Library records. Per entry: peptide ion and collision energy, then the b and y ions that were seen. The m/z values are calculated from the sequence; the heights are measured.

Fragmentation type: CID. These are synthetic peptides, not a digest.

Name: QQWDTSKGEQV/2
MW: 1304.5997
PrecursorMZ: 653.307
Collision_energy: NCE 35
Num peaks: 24
246.145 20 y2
257.124 12 b2
324.172 1 y6(2+)
375.187 4 y3
432.209 19 y4
437.706 1 b7(2+)
443.204 17 b3
466.217 2 b8(2+)
525.249 38 y9(2+)
558.231 7 b4
560.304 34 y5
589.278 12 y10(2+)
594.768 100 b10(2+)
647.336 36 y6
659.278 2 b5
746.310 14 b6
748.384 42 y7
863.411 41 y8
874.405 9 b7
931.427 2 b8
1049.490 47 y9
1060.469 16 b9
1177.548 2 y10
1188.528 1 b10

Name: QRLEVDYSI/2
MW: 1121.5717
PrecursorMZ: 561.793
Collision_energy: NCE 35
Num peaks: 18
219.134 22 y2
264.150 1 b4(2+)
285.167 2 b2
371.198 3 b6(2+)
382.197 11 y3
398.251 3 b3
452.730 20 b7(2+)
496.246 100 b8(2+)
497.224 53 y4
527.294 10 b4
596.293 5 y5
626.362 23 b5
725.335 2 y6
741.389 19 b6
838.419 3 y7
904.452 47 b7
991.484 18 b8
994.520 2 y8

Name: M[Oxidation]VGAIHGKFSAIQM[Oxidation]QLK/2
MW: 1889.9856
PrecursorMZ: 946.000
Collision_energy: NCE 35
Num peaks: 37
304.133 14 b3
375.170 35 b4
388.255 15 y3
479.252 6 b9(2+)
488.254 42 b5
535.291 24 y4
541.289 11 y9(2+)
558.287 13 b11(2+)
605.337 6 y10(2+)
625.313 95 b6
633.847 13 y11(2+)
663.349 55 y5
682.334 28 b7
752.376 26 b14(2+)
758.919 28 y13(2+)
776.433 73 y6
794.437 27 y14(2+)
810.429 60 b8
816.405 24 b15(2+)
847.471 46 y7
872.482 78 y16(2+)
872.947 78 b16(2+)
934.503 96 y8
957.497 12 b9
1044.530 12 b10
1081.571 54 y9
1115.567 26 b11
1209.666 29 y10
1228.651 60 b12
1266.688 100 y11
1356.709 23 b13
1403.746 65 y12
1503.745 6 b14
1516.830 10 y13
1587.868 3 y14
1631.803 6 b15
1644.889 2 y15

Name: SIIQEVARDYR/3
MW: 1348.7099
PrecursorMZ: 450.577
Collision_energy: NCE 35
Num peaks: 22
175.119 1 y1
201.123 8 b2
227.108 1 y3(2+)
305.159 1 y4(2+)
314.207 1 b3
338.182 5 y2
340.677 1 y5(2+)
390.212 1 y6(2+)
453.209 1 y3
454.733 1 y7(2+)
506.775 3 b9(2+)
518.762 11 y8(2+)
571.309 1 b5
575.304 100 y9(2+)
588.306 1 b10(2+)
609.310 1 y4
631.846 1 y10(2+)
670.377 1 b6
680.347 1 y5
741.414 1 b7
779.416 1 y6
897.515 1 b8